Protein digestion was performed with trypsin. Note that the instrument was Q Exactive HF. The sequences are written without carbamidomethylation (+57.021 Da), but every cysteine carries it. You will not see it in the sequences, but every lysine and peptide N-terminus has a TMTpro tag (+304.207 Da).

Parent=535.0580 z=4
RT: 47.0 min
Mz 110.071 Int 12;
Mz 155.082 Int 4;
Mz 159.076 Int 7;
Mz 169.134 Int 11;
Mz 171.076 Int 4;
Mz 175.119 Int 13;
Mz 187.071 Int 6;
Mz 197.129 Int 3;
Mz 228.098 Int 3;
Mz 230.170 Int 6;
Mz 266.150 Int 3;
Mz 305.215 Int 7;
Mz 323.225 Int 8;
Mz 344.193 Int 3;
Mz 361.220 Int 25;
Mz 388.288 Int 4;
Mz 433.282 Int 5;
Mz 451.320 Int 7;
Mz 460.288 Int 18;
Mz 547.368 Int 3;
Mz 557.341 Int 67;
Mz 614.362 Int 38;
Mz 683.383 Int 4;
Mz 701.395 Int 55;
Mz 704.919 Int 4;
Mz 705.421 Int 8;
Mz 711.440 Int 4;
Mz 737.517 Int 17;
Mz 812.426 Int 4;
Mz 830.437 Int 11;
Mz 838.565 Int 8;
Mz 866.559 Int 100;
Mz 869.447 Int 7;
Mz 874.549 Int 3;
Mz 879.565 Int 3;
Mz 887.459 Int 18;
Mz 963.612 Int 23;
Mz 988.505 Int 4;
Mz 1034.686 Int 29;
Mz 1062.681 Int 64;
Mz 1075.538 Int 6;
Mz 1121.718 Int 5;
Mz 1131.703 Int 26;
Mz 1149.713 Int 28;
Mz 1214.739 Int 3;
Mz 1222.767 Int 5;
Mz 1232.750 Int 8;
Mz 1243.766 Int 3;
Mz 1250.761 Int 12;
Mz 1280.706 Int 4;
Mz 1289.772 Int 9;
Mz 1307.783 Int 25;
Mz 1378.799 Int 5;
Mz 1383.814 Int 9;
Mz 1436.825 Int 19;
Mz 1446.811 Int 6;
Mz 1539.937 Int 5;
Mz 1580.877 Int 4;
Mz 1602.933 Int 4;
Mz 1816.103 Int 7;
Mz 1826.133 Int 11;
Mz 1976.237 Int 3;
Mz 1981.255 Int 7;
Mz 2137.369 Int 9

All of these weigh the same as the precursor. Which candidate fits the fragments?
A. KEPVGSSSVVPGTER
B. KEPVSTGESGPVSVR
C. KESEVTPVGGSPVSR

Result: B, KEPVSTGESGPVSVR. Ion matches (b and y): 6 for A, 19 for B and 4 for C.

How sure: very strong, 99%
Fragment matches: y1 (175.119) | y3 (361.220) | y4 (460.288) | y5 (557.341) | y6 (614.362) | y7 (701.395) | y8 (830.437) | y9 (887.459) | y10 (988.505) | y11 (1075.538) | b1 (737.517) | b2 (866.559) | b3 (963.612) | b4 (1062.681) | b5 (1149.713) | b6 (1250.761) | b7 (1307.783) | b8 (1436.825) | b10 (1580.877) | y3-NH3 (344.193) | y7-H2O (683.383) | y8-H2O (812.426) | y9-H2O (869.447) | b5-H2O (1131.703) | b6-H2O (1232.750) | b7-H2O (1289.772) | a2 (838.565) | a4 (1034.686) | a5 (1121.718) | a6 (1222.767) | int GP (155.082) | int TG (159.076) | int PV-CO (169.134) | int GE (187.071) | int PV (197.129) | cleaved tag (305.215)